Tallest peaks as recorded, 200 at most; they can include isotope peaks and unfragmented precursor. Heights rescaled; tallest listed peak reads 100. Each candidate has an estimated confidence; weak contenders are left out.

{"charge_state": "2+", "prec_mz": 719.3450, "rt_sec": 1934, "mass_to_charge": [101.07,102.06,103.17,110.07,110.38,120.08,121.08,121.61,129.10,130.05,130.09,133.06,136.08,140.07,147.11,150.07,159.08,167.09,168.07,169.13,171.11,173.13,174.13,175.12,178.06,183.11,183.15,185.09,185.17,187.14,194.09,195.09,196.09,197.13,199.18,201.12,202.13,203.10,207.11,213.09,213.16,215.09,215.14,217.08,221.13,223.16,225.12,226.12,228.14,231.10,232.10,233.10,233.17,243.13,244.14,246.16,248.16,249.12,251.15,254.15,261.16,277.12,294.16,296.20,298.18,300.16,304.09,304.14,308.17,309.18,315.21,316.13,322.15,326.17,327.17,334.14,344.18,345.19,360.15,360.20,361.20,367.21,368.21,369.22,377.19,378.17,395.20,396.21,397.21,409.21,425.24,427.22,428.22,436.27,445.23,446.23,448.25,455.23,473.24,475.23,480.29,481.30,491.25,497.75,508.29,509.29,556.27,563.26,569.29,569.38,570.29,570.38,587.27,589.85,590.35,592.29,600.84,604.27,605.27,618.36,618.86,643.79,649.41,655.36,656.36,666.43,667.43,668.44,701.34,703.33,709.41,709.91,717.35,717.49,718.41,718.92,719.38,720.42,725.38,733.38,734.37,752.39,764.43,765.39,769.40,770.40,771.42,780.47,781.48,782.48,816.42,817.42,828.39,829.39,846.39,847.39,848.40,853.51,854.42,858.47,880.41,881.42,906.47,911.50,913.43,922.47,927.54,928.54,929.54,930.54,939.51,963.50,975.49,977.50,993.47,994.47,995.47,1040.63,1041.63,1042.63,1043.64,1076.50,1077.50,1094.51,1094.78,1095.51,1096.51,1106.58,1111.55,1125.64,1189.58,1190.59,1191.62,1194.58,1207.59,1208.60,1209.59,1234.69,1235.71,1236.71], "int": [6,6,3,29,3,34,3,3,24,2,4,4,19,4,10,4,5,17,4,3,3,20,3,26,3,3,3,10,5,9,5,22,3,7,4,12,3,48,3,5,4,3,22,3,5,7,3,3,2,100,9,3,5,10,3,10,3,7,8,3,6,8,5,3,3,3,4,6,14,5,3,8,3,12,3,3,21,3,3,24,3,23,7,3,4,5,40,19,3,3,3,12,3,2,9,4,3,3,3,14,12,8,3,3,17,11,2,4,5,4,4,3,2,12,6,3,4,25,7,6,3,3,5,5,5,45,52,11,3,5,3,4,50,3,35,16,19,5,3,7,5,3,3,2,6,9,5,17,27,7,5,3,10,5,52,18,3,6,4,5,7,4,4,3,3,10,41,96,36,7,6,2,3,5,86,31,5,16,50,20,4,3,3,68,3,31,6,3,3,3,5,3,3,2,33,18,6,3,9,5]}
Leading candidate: TELTFELEDNAR
Posterior probability: 0.99
Could also be: n/a
PTMs: none | Error: -2.0 ppm | Cleavages seen: 10 of 11 | Protein: GOLD domain-containing protein (pdam_00014510, A0A3M6TZZ5) | Location: 24-35 | Precursor neutral mass: 1436.675 Da | Cleavage: one end was not made by the enzyme | Residues whose order the peaks leave open: T1-E2
Marked peaks: 175.12 y1, 246.16 y2, 360.20 y3, 475.23 y4, 604.27 y5, 717.35 y6, 846.39 y7, 993.47 y8, 1094.51 y9, 1207.59 y10, 231.10 b2, 344.18 b3, 445.23 b4, 592.29 b5, 828.39 y7-H2O, 1076.50 y9-H2O, 1189.58 y10-H2O, 213.09 b2-H2O, 326.17 b3-H2O, 427.22 b4-H2O, 703.33 b6-H2O, 816.42 b7-H2O, 203.10 a2, 187.14 internal-LT-CO, 197.13 internal-LT-H2O, 215.14 internal-LT, 221.13 internal-TF-CO, 225.12 internal-EL-H2O, 243.13 internal-EL, 249.12 internal-TF, 277.12 internal-FE, 360.15 internal-TFE-H2O, 378.17 internal-TFE, 491.25 internal-ELTF, 102.06 imm. E, 120.08 imm. F, 121.08 imm. F iso1, 232.10 b2 iso1, 244.14 internal-EL iso1, 327.17 b3-H2O iso1, 345.19 b3 iso1, 361.20 y3 iso1, 428.22 b4-H2O iso1, 605.27 y5 iso1, 817.42 b7-H2O iso1, 829.39 y7-H2O iso1, 847.39 y7 iso1, 848.40 y7 iso2, 994.47 y8 iso1, 995.47 y8 iso2, 1077.50 y9-H2O iso1, 1095.51 y9 iso1, 1096.51 y9 iso2, 1190.59 y10-H2O iso1, 1208.60 y10 iso1, 1209.59 y10 iso2

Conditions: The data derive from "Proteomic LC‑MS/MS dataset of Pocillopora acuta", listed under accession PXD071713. The sample derives from Pocillopora acuta. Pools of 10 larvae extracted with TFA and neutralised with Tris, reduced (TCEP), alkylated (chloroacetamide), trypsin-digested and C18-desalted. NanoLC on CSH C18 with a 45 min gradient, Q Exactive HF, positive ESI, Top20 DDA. Sample conditions: material: whole larvae (pool of 10); time: stage 4 settler. Digestion was done with trypsin. The instrument in this experiment was Q Exactive HF; ions were fragmented by HCD.